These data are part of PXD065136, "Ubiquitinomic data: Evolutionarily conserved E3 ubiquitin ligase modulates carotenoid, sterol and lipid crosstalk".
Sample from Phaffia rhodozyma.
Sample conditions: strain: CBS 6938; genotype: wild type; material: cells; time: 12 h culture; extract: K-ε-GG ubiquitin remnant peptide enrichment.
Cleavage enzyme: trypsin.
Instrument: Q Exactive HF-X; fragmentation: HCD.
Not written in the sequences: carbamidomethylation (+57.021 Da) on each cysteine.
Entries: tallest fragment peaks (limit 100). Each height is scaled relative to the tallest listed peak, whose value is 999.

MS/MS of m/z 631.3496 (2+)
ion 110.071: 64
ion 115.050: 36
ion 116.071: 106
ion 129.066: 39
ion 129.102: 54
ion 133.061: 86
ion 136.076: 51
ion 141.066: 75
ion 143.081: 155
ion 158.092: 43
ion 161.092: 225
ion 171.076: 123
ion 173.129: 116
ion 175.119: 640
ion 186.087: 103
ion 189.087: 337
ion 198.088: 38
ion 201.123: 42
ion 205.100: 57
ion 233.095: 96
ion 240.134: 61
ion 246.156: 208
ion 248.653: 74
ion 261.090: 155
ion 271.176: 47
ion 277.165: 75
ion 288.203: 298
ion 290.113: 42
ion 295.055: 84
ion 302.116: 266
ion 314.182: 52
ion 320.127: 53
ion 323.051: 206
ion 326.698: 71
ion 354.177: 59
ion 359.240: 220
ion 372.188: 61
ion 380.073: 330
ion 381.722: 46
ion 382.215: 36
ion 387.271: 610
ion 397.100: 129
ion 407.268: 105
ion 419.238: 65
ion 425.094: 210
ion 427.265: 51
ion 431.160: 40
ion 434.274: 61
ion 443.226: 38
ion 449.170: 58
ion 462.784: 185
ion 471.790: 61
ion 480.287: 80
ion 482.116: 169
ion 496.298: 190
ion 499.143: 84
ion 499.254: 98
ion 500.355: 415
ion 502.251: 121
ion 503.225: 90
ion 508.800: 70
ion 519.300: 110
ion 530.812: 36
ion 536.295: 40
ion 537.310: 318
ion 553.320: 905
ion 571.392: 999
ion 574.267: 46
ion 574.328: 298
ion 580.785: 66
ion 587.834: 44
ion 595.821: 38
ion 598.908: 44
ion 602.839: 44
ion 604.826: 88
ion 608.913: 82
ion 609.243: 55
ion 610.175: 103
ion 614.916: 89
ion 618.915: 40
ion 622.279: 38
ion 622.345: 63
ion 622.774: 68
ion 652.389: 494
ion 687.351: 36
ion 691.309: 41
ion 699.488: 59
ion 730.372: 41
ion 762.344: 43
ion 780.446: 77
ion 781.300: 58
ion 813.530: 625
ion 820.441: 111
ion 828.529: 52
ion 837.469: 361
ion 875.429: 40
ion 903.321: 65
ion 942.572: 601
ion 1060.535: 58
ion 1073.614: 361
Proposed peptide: STMEK(gg)AIVIR
Reliability: 0.99
Modifications: a diglycine remnant of ubiquitin on K5
Calculated mass: 1260.6860 Da
Precursor error: -1.1 ppm
Intensity explained: 50%
Backbone bonds with an ion: 9 of 9
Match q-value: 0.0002
From protein: ubiquitinyl hydrolase 1 (A0A0F7SHM3)
Neutral mass: 1260.685 Da
Stretches of unproven order: none
Fragment assignments: 158.09 is y1-NH3, 161.09 is a2, 171.08 is b2-H2O, 175.12 is y1, 189.09 is b2, 205.10 is internal TM-CO, 233.10 is internal TM, 261.09 is internal ME, 271.18 is y2-NH3, 288.20 is y2, 302.12 is b3-H2O, 314.18 is internal K(gg)A, 320.13 is b3, 354.18 is internal EK(gg)-H2O, 372.19 is internal EK(gg), 387.27 is y3, 407.27 is y6²⁺, 427.27 is internal K(gg)AI, 431.16 is b4-H2O, 443.23 is internal EK(gg)A, 449.17 is b4, 462.78 is y7-H2O²⁺, 471.79 is y7²⁺, 500.36 is y4, 503.23 is internal MEK(gg), 537.31 is y8²⁺, 571.39 is y5, 574.27 is internal MEK(gg)A, 587.83 is y9²⁺, 622.35 is p-H2O²⁺, 691.31 is b5, 762.34 is b6, 813.53 is y6, 875.43 is b7, 942.57 is y7, 1073.61 is y8